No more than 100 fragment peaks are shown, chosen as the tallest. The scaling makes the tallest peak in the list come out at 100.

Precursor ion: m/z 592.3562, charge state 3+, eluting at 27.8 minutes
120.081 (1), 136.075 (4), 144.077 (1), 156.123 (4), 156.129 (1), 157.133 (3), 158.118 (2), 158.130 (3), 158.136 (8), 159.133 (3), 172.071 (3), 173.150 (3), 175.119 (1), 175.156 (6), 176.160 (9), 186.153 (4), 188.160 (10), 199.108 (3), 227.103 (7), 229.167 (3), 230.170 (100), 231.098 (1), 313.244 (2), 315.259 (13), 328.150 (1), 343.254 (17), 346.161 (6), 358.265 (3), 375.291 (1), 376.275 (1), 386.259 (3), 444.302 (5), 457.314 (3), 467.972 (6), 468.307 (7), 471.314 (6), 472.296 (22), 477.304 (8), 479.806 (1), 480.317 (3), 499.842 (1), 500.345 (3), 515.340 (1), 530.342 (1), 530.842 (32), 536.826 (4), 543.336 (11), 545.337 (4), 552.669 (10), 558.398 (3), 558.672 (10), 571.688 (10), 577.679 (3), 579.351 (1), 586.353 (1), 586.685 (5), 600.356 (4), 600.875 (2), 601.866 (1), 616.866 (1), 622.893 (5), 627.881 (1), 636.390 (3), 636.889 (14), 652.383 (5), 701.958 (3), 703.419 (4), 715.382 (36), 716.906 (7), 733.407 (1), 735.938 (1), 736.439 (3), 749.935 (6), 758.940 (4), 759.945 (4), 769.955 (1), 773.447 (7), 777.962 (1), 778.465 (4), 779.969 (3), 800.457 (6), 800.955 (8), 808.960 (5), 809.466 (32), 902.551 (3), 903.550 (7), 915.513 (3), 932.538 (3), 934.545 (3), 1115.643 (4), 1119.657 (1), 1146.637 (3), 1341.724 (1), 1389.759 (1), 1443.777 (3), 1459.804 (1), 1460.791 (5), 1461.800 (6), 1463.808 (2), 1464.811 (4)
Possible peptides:
1. (+229.16)-LEAGDK(+229.16)K(+229.16)PET (prob. 0.99)
Calculated monoisotopic mass: 1774.0445 Da | Intensity explained: 45% | Source protein: NADH dehydrogenase [ubiquinone] iron-sulfur protein 3, mitochondrial (Ndufs3, Q9DCT2) | Species: Mus musculus | Termini: one end was not made by the enzyme
Peaks accounted for:
230.170  intact tag
231.098  y2-H2O
315.259  a1
328.150  y3-H2O
343.254  b1
346.161  y3
444.302  a2
472.296  b2
515.340  a3
530.842  y5^2
536.826  b6^2
543.336  b3
579.351  y6-H2O^2
586.353  p-H2O^3
586.685  p-NH3^3
600.356  b4
616.866  y7^2
652.383  y8^2
703.419  y4
715.382  b5
716.906  y9^2

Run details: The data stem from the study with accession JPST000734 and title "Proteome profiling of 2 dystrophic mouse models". The sample originates from Mus musculus. Sample details: strain: C57BL/6 background; material: tibialis anterior muscle; health: mixed: healthy and Duchenne muscular dystrophy models; multiplexed genotypes: wild type, mdx, mdx52 (3 mice each); fraction: IEF fraction 59. Proteolytic enzyme: trypsin. Acquisition: HCD on Q Exactive.